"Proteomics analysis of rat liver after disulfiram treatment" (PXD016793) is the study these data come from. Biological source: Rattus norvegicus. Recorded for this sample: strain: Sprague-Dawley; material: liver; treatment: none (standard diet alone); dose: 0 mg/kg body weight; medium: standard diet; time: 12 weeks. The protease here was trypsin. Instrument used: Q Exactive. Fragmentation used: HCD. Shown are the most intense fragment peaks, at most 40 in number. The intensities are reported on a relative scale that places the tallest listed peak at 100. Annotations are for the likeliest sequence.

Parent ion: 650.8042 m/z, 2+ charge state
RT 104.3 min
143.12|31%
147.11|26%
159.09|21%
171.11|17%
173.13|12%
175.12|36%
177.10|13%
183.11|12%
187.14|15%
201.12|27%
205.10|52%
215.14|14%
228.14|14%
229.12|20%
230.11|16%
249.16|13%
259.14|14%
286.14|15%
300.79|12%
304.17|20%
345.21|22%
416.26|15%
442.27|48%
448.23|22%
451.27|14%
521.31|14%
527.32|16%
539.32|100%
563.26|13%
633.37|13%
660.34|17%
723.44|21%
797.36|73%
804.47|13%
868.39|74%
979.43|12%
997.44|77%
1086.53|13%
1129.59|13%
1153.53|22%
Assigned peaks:
175.12 y1 +R
448.23 y3 +C(cam)L
563.26 y4 +D
797.36 y6 +FS
868.39 y7 +A
997.44 y8 +E
1153.53 y10 +GV
205.10 b2 +FG
304.17 b3 +V
979.43 y8-H2O
177.10 a2
201.12 VE-CO internal
229.12 VE internal
Assignment: FGVEAFSDC(cam)LR
Match probability: 0.99
Other contenders: none in contention
PTMs: carbamidomethylation on C9 | Precursor error: +1.6 ppm | Share of listed intensity explained: 46% | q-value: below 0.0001 | From protein: D-beta-hydroxybutyrate dehydrogenase, mitochondrial (Bdh1, P29147) | Species: Rattus norvegicus | Measured neutral mass: 1299.594 Da
Probably co-isolated: KADVIPVHYYLIPPPTK [z=3] - y1 147.11, y3 345.21, y4 442.27, b5 527.32, y5 539.32, b7 723.44